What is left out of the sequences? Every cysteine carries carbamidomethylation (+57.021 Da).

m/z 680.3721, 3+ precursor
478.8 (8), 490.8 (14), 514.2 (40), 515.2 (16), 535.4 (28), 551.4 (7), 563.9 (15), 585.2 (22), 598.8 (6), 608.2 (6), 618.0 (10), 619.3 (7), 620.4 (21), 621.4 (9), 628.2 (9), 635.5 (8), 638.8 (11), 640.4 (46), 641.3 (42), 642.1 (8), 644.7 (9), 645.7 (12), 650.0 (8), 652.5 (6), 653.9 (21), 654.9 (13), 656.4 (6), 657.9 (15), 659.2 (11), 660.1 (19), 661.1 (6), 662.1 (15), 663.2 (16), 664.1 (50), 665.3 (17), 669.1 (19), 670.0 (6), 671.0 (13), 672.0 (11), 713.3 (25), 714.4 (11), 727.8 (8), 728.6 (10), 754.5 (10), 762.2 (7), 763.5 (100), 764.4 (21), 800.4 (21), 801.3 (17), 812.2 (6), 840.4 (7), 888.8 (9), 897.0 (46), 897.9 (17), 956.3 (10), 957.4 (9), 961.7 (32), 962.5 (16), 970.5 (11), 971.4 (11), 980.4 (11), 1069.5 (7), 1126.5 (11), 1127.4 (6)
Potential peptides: {"SGLGDDLVQALGLSKAPGLEV": "99%"}
PTMs: none
Calculated monoisotopic mass: 2038.0946 Da
Explained intensity: 48%
Bond coverage: 10 of 20
Neutral mass: 2038.094 Da
Fragment annotation: b10++ (478.8), y5 (514.2), y5 13C (515.2), b11++ (535.4), b12++ (563.9), y6 (585.2), b13++ (620.4), b14++ (664.1), y7 (713.3), y7 13C (714.4), b15++ (727.8), b16-H2O++ (754.5), b16++ (763.5), y8 (800.4), b18++ (840.4), b19++ (897.0), b10 (956.3), b20++ (961.7), y10 (970.5), b11 (1069.5), b12 (1126.5), b12 13C (1127.4)

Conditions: Digestion was done with trypsin. How were the ions fragmented? By CID. Fragments were measured at unit resolution, so match them within 0.5 m/z.